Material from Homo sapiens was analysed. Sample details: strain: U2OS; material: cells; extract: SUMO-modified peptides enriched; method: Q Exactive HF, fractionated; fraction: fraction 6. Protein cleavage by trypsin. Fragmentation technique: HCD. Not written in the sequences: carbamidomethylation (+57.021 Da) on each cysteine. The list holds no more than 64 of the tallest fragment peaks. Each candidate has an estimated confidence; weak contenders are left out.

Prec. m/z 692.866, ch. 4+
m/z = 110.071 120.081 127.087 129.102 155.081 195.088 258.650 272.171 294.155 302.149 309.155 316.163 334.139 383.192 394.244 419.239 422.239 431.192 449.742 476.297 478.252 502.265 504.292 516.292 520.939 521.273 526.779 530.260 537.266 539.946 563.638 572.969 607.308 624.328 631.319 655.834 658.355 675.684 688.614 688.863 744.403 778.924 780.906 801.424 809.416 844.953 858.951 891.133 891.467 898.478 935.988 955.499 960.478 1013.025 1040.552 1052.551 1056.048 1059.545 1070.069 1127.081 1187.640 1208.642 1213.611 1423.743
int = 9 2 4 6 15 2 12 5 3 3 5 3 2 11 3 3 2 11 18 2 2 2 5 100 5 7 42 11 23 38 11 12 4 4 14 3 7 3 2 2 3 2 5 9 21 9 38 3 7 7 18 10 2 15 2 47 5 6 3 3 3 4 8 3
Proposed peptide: PGFEVKPSELEPLHGVPGPGLDPFPR
Conf.: 0.99
PTMs: none
Formula: C129H194N32O36
Calculated monoisotopic mass: 2767.4334 Da
Share of listed intensity explained: 92%
Protein match: Atrophin-1 (ATN1, P54259)
Protein's organism: Homo sapiens
Neutral mass: 2767.435 Da
Explained peaks: imm. H (110.07) | imm. F (120.08) | a2 (127.09) | b2 (155.08) | HG internal (195.09) | y4++ (258.65) | y2 (272.17) | HGV internal (294.16) | b3 (302.15) | PGPG internal (309.16) | y5++ (316.16) | GFE internal (334.14) | PGLD internal (383.19) | y3 (419.24) | PGPGL internal (422.24) | b4 (431.19) | y8++ (449.74) | y9++ (478.25) | a5 (502.27) | PLHGV internal (504.29) | y4 (516.29) | b14+++ (520.94) | b14+++ iso1 (521.27) | y10++ (526.78) | b5 (530.26) | PGPGLD internal (537.27) | b15+++ (539.95) | b16+++ (572.97) | b11++ (607.31) | b18+++ (624.33) | y5 (631.32) | b12++ (655.83) | b6 (658.36) | b20+++ (675.68) | precursor-NH3++++ (688.61) | precursor-NH3++++ iso1 (688.86) | y6 (744.40) | b14++ (780.91) | y7 (801.42) | b15++ (809.42) | b16++ (858.95) | y25+++ (891.13) | y25+++ iso1 (891.47) | y8 (898.48) | b18++ (935.99) | y9 (955.50) | b20++ (1013.03) | y10 (1052.55) | y20++ (1056.05) | b22++ (1127.08) | y12 (1208.64) | b11 (1213.61) | b13 (1423.74)